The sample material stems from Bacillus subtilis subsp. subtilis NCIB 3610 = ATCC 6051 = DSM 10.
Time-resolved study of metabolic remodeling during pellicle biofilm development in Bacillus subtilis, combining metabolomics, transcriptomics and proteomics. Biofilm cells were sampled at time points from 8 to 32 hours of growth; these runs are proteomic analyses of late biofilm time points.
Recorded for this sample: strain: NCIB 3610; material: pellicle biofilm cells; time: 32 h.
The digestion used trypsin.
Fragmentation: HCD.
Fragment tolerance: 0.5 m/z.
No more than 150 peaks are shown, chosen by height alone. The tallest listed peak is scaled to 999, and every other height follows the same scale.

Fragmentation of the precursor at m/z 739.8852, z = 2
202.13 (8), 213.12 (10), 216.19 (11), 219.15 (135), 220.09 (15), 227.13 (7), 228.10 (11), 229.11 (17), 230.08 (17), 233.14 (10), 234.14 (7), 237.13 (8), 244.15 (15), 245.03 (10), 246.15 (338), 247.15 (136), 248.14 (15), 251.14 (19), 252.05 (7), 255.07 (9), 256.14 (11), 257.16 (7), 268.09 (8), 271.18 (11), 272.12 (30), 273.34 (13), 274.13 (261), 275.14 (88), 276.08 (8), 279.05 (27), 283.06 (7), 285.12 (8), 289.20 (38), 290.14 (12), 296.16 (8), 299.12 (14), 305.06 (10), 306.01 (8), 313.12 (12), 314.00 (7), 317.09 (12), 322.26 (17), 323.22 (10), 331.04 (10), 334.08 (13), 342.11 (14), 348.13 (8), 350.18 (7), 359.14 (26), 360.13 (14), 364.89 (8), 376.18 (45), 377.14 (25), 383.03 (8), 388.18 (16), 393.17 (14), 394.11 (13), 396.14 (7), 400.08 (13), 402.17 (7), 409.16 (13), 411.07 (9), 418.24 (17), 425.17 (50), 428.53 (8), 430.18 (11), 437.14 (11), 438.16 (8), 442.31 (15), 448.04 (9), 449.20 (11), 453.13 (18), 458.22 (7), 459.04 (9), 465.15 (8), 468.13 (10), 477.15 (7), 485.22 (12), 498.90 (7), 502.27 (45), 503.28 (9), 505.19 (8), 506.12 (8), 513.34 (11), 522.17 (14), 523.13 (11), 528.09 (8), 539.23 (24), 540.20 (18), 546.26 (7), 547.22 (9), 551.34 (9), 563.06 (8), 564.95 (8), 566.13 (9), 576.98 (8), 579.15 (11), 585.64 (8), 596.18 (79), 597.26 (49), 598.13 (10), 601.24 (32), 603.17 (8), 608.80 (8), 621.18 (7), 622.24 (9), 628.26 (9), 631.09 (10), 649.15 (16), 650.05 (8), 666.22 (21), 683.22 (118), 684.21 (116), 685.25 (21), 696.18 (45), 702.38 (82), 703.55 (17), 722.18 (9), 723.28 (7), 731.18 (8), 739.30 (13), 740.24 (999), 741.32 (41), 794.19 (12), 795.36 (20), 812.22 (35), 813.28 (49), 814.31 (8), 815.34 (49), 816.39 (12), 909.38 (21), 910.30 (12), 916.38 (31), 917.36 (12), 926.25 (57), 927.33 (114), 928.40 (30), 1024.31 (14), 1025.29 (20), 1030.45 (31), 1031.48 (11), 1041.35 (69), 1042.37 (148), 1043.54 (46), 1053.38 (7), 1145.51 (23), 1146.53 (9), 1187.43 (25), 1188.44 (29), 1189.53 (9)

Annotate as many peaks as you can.
m/z 289.20: y2
m/z 388.18: y3
m/z 502.27: y4
m/z 601.24: y5
m/z 702.38: y6
m/z 815.34: y7
m/z 916.38: y8
m/z 1030.45: y9
m/z 334.08: b3
m/z 449.20: b4
m/z 271.18: y2-H2O
m/z 272.12: y2-NH3
m/z 485.22: y4-NH3
m/z 229.11: b2-H2O
m/z 546.26: b5-NH3
m/z 219.15: a2
m/z 503.28: y4 M+1
m/z 703.55: y6 M+1
m/z 816.39: y7 M+1
m/z 917.36: y8 M+1
m/z 1031.48: y9 M+1

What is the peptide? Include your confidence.
FVSDNTLTVNVNR
Confidence: almost certain, 99%
Close rivals: none

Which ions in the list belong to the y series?
y2, y3, y4, y5, y6, y7, y8 and y9.